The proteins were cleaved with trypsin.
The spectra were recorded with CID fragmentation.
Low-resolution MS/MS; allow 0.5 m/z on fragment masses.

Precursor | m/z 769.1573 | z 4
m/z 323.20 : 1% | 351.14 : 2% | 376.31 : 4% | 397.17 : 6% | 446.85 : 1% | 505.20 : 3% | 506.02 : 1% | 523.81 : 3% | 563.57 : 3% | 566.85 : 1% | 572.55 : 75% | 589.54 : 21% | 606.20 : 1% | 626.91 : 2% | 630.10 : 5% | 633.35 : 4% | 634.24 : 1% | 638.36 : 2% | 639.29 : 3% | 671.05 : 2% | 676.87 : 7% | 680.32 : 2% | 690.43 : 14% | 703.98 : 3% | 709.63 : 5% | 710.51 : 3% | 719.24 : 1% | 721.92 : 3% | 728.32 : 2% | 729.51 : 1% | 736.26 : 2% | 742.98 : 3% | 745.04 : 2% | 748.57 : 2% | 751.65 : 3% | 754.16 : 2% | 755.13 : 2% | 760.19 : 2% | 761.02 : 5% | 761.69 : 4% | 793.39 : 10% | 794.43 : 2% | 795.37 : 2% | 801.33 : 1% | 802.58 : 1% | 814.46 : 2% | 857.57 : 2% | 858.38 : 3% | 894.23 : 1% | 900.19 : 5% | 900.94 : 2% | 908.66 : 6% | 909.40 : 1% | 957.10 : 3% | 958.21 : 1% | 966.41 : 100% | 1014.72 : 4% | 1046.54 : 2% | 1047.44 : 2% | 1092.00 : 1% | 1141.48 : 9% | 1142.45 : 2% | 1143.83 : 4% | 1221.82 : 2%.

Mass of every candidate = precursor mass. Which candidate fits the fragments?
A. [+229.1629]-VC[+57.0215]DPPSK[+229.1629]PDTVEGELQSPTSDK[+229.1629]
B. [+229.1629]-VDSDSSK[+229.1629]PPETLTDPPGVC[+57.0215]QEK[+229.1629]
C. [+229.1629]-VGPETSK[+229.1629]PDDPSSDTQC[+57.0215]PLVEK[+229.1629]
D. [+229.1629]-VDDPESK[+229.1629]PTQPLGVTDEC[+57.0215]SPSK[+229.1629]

Select B ([+229.1629]-VDSDSSK[+229.1629]PPETLTDPPGVC[+57.0215]QEK[+229.1629]). Matching b and y ions: 4 for A, 22 for B, 5 for C and 2 for D.

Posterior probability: 99%
Identified fragments: 376.31 = y1 +K[+229.1629], 505.20 = y2 +E, 633.35 = y3 +Q, 793.39 = y4 +C[+57.0215], 397.17 = y4^2+, 1046.54 = y7 +PGV, 523.81 = y7^2+, 572.55 = y8^2+ +P, 589.54 = b7^2+, 908.66 = b13^2+, 966.41 = b14^2+ +D, 1014.72 = b15^2+ +P, 1141.48 = b18^2+ +PGV, 506.02 = y2 iso1, 634.24 = y3 iso1, 794.43 = y4 iso1